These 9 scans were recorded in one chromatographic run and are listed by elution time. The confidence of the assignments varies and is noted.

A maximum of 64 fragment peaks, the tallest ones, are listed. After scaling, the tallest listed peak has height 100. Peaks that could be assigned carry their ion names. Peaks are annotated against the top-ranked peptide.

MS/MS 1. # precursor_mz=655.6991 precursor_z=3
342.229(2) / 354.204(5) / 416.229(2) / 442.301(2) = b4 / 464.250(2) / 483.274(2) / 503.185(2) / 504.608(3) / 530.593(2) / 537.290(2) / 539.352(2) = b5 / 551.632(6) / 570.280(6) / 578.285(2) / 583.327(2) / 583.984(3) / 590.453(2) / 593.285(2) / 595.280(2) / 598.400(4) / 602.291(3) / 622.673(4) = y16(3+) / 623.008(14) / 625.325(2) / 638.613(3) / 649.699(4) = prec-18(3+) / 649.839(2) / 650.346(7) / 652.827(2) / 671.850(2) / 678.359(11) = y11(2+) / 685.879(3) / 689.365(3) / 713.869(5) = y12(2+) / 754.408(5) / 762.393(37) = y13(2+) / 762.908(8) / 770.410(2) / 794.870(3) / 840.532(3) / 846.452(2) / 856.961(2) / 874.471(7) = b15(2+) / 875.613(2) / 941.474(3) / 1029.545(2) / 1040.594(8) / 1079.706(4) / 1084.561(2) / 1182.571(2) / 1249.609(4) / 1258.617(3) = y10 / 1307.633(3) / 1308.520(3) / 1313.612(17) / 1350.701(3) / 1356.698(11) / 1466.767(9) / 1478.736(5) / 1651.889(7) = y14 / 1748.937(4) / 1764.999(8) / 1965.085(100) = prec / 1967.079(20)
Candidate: VTIKPAPETEK(cam)RPQDAK
P(correct): 15%
Close rivals: VTIKPAPETEKRPQD(cam)AK (prob. 10%); VTIKPAPE(cam)TEKRPQDAK (prob. 5%); VTIKPAPETE(cam)KRPQDAK (prob. 5%)
Same sequence; the site is what is uncertain.

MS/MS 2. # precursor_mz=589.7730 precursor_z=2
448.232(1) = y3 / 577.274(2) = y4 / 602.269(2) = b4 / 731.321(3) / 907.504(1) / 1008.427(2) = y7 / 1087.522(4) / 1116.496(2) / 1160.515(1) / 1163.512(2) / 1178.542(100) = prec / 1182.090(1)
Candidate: (cam)-LC(cam)RDELC(cam)R
P(correct): 35%

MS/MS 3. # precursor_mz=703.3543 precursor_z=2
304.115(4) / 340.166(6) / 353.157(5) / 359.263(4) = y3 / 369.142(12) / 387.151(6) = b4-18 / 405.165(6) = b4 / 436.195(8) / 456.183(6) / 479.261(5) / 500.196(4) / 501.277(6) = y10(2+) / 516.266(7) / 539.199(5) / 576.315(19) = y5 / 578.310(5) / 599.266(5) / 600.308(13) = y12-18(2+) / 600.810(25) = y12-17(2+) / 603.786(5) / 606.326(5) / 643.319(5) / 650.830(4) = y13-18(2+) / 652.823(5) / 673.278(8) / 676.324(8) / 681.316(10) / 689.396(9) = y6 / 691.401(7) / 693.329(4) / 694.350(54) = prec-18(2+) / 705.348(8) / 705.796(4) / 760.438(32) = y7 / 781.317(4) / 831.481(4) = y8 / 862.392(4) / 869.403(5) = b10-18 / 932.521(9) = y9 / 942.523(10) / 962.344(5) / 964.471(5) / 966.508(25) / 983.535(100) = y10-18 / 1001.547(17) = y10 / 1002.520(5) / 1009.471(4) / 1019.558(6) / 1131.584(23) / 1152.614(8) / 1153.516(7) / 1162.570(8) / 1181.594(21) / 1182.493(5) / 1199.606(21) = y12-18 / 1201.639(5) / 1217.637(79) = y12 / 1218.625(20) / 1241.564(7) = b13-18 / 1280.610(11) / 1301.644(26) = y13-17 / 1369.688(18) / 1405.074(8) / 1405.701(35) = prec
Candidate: STSES(-h2o)TAALGC(cam)LVK
P(correct): 35%
Close rivals: STS(-h2o)ESTAALGC(cam)LVK (prob. 25%); STSE(-h2o)STAALGC(cam)LVK (prob. 20%)
Same sequence; the site is what is uncertain.

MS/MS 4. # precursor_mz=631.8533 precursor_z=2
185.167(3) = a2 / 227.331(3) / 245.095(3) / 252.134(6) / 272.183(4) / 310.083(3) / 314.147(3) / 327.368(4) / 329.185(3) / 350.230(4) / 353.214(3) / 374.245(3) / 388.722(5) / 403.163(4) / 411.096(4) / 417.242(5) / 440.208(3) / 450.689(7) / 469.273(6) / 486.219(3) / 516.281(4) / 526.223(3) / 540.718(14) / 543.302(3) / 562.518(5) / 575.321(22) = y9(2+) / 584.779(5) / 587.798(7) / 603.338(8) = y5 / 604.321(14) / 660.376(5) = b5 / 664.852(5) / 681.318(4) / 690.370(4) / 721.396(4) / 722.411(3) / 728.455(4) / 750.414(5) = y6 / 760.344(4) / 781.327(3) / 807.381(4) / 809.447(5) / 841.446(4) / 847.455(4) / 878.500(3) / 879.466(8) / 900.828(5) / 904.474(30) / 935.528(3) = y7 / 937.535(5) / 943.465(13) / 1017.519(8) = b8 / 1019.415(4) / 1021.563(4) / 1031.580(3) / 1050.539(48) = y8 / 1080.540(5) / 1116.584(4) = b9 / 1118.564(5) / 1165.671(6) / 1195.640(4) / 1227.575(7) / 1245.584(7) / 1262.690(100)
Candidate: LVDK(cam)FLEDVK
P(correct): 50%
Close rivals: LVD(cam)KFLEDVK (prob. 20%)
Same sequence; the site is what is uncertain.

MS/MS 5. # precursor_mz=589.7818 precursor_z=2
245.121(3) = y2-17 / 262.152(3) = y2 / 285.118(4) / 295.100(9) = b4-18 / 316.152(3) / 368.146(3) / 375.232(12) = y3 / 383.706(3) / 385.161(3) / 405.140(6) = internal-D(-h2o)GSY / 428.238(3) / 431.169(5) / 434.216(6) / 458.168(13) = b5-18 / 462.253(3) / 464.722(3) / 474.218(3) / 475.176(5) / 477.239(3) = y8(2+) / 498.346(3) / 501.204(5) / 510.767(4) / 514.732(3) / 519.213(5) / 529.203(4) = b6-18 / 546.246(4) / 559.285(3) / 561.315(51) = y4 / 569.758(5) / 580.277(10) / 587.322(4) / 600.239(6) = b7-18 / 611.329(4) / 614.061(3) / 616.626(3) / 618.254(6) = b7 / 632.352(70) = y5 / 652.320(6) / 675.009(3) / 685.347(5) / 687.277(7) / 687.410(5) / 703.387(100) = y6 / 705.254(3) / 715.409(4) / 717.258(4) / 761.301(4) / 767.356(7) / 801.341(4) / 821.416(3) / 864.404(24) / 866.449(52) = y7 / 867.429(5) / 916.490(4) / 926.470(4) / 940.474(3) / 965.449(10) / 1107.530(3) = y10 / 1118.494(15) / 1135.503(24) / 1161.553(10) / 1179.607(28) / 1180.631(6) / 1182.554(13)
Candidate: AD(-h2o)GSYAAWLSR
P(correct): 50%
Close rivals: ADGS(-h2o)YAAWLSR (prob. 35%)
Same sequence; the site is what is uncertain.

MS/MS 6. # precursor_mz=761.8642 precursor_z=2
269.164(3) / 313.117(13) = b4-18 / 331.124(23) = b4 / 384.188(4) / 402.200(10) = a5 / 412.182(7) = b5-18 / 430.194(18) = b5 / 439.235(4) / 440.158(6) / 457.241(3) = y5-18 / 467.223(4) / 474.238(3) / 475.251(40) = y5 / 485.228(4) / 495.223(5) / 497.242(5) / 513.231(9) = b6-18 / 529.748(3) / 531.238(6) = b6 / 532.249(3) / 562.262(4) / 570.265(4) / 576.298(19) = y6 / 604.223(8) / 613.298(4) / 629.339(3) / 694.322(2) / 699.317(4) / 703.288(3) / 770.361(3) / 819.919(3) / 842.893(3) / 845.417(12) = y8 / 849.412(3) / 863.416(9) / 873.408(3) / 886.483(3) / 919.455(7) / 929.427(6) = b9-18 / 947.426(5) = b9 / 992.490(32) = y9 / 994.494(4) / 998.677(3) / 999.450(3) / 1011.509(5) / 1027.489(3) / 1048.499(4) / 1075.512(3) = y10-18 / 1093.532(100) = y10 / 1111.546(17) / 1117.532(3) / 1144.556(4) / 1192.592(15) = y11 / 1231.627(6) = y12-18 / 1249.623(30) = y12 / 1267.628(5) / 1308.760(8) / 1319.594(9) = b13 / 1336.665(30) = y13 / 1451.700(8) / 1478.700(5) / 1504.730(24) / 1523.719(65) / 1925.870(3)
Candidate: DASGVTFT(-h2o)WTPSSGK
P(correct): 80%

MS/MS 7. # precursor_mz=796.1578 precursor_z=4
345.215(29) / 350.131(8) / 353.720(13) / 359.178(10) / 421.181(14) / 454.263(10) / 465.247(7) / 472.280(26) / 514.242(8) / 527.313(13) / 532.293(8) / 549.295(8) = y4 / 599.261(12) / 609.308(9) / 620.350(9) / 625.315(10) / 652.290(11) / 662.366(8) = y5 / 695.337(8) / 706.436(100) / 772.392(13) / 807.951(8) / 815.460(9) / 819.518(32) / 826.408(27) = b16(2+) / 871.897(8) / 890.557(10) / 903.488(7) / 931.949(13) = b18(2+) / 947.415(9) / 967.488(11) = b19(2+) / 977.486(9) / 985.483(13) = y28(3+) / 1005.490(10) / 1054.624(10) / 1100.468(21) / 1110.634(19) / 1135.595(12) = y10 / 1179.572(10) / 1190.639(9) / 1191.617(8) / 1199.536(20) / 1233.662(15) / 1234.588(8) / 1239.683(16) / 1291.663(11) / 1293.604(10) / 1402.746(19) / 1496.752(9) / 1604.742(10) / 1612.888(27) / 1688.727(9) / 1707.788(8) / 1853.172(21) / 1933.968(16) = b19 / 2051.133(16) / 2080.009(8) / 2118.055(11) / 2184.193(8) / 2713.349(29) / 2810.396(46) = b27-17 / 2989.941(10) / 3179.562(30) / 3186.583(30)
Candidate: KVADALTNAVAHVDDMPNALSALSDLH(cam)AHK
P(correct): 20%
Close rivals: KVADALTNAVAHVDDMPNALSALSDLHAH(cam)K (prob. 20%)
Same sequence; the site is what is uncertain.

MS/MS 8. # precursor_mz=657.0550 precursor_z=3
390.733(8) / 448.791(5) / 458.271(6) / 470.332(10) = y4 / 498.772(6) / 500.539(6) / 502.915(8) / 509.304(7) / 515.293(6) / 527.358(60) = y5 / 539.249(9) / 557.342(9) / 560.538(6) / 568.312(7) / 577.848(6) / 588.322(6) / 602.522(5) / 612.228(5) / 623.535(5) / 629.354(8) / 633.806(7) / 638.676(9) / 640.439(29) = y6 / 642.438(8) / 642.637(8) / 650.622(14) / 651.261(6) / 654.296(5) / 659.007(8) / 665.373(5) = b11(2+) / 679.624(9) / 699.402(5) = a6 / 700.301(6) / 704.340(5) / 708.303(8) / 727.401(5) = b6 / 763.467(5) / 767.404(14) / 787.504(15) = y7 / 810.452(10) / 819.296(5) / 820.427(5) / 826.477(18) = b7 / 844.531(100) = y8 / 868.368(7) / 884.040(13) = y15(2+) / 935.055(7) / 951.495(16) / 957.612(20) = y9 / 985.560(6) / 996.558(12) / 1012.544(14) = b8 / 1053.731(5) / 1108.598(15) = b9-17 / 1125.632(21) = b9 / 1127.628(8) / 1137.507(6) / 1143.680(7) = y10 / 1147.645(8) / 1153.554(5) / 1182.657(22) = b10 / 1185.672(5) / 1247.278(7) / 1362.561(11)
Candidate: TTIEK(cam)PVWLGFLGPIIK
P(correct): 50%
Close rivals: TTIE(cam)KPVWLGFLGPIIK (prob. 20%)
Same sequence; the site is what is uncertain.

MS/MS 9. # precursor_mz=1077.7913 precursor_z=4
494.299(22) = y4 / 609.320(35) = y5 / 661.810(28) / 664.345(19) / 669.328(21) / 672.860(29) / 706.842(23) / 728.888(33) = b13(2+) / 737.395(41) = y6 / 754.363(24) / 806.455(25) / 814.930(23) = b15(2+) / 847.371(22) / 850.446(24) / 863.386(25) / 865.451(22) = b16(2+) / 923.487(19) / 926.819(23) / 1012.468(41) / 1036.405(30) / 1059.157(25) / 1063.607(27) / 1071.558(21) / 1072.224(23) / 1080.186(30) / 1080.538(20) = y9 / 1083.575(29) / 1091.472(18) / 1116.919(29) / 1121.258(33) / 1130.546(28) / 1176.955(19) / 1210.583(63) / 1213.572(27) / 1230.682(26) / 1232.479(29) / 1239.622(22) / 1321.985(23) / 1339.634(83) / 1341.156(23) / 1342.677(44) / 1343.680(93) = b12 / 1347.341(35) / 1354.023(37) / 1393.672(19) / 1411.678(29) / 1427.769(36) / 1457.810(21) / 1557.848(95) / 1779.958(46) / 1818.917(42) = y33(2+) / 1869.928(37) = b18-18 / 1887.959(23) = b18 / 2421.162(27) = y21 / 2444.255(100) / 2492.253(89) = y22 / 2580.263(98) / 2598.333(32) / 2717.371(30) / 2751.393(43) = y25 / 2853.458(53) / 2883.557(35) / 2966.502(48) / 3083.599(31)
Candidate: FDPAKLDQIESVITATSAN(-nh3)TQLVLETLAQM(ox)DDLQDFLSK
P(correct): 15%
Close rivals: FDPAKLDQIESVITATSANTQ(-nh3)LVLETLAQM(ox)DDLQDFLSK (prob. 10%); FDPAKLDQIESVITATSANTQLVLETLAQ(-nh3)M(ox)DDLQDFLSK (prob. 10%)
Same sequence; the site is what is uncertain.

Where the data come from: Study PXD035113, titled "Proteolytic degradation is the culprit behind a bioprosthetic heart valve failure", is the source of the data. The biological material was derived from Homo sapiens. Protein cleavage by trypsin. The mass spectrometer used for acquisition was maXis.